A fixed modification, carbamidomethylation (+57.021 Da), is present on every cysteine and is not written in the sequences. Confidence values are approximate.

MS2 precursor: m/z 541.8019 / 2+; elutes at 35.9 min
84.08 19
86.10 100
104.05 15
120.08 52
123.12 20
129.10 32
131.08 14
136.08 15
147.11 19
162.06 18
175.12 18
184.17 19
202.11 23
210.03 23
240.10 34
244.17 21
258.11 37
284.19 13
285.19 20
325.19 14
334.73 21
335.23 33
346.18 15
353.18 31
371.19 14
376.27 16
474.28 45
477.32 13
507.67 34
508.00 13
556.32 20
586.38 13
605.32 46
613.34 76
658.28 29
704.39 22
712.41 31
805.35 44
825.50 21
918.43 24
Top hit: EQLVGPAAAAR - secure, 99%
Chemical formula: C46H79N15O15
Monoisotopic mass: 1081.5880 Da
Protein match: Uncharacterized protein (Esi_0099_0098, D8LUC9)
Observed mass: 1081.589 Da
Residues whose order the peaks leave open: E1-Q2, P6-A10
Ions assigned: y_1 (175.12); y_6 (556.32); y_7 (613.34); y_8 (712.41); y_9 (825.50); b_2 (258.11); b_3 (371.19); b_2-H2O (240.10); b_3-H2O (353.18); internal VGPA (325.19); imm. L/I (86.10)

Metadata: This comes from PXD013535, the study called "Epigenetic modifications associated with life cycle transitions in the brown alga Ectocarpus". In terms of species, the sample is from Ectocarpus siliculosus. Recorded for this sample: strain: Ec32; material: histones from isolated nuclei; extract: acid-extracted histones, SDS-PAGE gel band, protease digest. Cleavage enzyme: trypsin. The mass spectrometer used was Q Exactive HF-X, with HCD as the fragmentation method.